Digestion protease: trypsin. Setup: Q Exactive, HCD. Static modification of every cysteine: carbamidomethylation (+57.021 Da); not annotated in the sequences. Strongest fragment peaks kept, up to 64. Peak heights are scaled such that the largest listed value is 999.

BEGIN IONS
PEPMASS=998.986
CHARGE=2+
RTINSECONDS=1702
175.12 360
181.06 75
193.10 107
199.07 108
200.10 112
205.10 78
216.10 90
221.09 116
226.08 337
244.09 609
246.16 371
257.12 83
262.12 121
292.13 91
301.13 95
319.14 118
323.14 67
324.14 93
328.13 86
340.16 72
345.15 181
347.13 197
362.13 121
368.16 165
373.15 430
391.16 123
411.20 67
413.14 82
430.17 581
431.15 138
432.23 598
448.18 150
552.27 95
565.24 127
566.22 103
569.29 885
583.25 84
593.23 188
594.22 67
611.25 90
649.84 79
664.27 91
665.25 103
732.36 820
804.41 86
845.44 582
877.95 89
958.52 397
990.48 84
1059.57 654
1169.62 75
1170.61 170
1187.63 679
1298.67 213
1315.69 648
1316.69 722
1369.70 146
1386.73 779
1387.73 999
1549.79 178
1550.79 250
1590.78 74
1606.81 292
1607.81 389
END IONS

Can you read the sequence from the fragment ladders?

Precursor neutral mass is 1995.957 Da (m/z 998.986, charge state 2+).

In the y series, reading runs from the C-terminus and begins at water plus a proton (19.018):
y1 175.12: +156.10 = R
y2 246.16: +71.04 = A
y3 432.23: +186.07 = W
y4 569.29: +137.06 = H
y5 732.36: +163.07 = Y
y6 845.44: +113.08 = L/I
y7 958.52: +113.08 = L/I
y8 1059.57: +101.05 = T
y9 1187.63: +128.06 = Q
y10 1315.69: +128.06 = Q
y11 1386.73: +71.04 = A
y12 1549.79: +163.06 = Y
y13 1606.81: +57.02 = G
Remaining mass between the last y ion and MH+: 390.15 = an unread stretch

b ions read from the N-terminal end; the starting point is a proton (1.007):
b2 244.09: +243.08 = possibly D + Q, or E + N, or G + W (order not shown)
b3 391.16: +147.07 = F
b4 448.18: +57.02 = G
b5 611.25: +163.07 = Y

So far the sequence reads {243.08}FGYAQQTLLYHWAR, with masses in place of the unread parts. Each L may be isoleucine.

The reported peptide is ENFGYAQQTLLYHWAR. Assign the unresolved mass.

243.08 = EN (calculated 243.086)
The whole peptide comes to 1995.959 Da, against 1995.957 measured.

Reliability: 99%
Identified fragments:
175.12 y1+
246.16 y2+
432.23 y3+
569.29 y4+
732.36 y5+
845.44 y6+
958.52 y7+
1059.57 y8+
1187.63 y9+
1315.69 y10+
1386.73 y11+
1549.79 y12+
1606.81 y13+
244.09 b2+
391.16 b3+
448.18 b4+
611.25 b5+
552.27 y4-NH3+
1169.62 y9-H2O+
1170.61 y9-NH3+
1298.67 y10-NH3+
649.84 y10-NH3++
1369.70 y11-NH3+
226.08 b2-H2O+
373.15 b3-H2O+
430.17 b4-H2O+
431.15 b4-NH3+
593.23 b5-H2O+
594.22 b5-NH3+
664.27 b6-H2O+
665.25 b6-NH3+
216.10 a2+
583.25 a5+
990.48 prec-NH3++
193.10 int GY-CO
200.10 int AQ
205.10 int FG
221.09 int GY
257.12 int QQ
262.12 int NF
292.13 int GYA
301.13 int YH
319.14 int NFG
324.14 int HW
368.16 int FGY
1316.69 y10+ 13C
1387.73 y11+ 13C
1550.79 y12+ 13C
1607.81 y13+ 13C